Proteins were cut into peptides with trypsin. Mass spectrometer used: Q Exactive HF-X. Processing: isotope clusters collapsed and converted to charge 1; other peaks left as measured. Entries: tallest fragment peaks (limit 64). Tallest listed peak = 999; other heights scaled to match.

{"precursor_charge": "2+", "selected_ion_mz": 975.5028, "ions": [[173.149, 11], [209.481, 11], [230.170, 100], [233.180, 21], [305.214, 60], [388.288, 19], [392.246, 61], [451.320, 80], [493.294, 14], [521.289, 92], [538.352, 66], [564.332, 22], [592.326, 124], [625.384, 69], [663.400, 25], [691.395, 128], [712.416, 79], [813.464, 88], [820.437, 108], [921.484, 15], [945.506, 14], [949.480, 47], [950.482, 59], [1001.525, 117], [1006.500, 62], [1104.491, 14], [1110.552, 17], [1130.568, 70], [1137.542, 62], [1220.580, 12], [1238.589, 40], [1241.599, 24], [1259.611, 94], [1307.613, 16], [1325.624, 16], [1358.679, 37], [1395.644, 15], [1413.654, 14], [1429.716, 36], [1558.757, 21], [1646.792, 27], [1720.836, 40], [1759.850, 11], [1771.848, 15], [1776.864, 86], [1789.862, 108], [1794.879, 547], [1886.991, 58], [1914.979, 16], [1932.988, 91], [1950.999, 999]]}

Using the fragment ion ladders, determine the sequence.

Precursor: m/z 975.5028; charge: 2+; neutral mass: 1948.991 Da.

y ladder, starting at 19.018 for water plus a proton, read from the C-terminus:
y1 451.320: +432.302 = K(+304.21)
y2 538.352: +87.032 = S
y3 625.384: +87.032 = S
y4 712.416: +87.032 = S
y5 813.464: +101.048 = T
y7 1001.525: +188.061 = perhaps G + M, or S + T (order unknown)
y8 1130.568: +129.043 = E
y9 1259.611: +129.043 = E
y10 1358.679: +99.068 = V
y11 1429.716: +71.037 = A
y12 1558.757: +129.041 = E
From the end of the y ladder to the whole peptide (MH+): 391.24 = S with the terminal +304.21

b series read N-terminus first; origin at a proton (1.007):
b1 392.246: +391.239 = S with the terminal +304.21
b2 521.289: +129.043 = E
b3 592.326: +71.037 = A
b4 691.395: +99.069 = V
b5 820.437: +129.042 = E
b6 949.480: +129.043 = E
b7 1006.500: +57.020 = G
b8 1137.542: +131.042 = M
b9 1238.589: +101.047 = T
b10 1325.624: +87.035 = S
The whole peptide (MH+ - H2O) lies 606.36 above the last b ion, matching an unread stretch

The peptide comes out as [TMTpro]-SEAVEEGMTSSSK[TMTpro], calculated mass 1948.991 Da.

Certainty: 99%
Assigned peaks:
691.395: b4
592.326: b3
1001.525: y7
820.437: b5
1259.611: y9
521.289: b2
813.464: y5
451.320: y1
712.416: y4
1130.568: y8
625.384: y3
538.352: y2
1137.542: b8
1006.500: b7
392.246: b1
305.214: whole tag
949.480: b6
1238.589: b9
1358.679: y10
1429.716: y11
663.400: a4
1241.599: y9-H2O
564.332: a3
1558.757: y12
1307.613: b10-H2O
1325.624: b10
921.484: a6
493.294: a2
1220.580: b9-H2O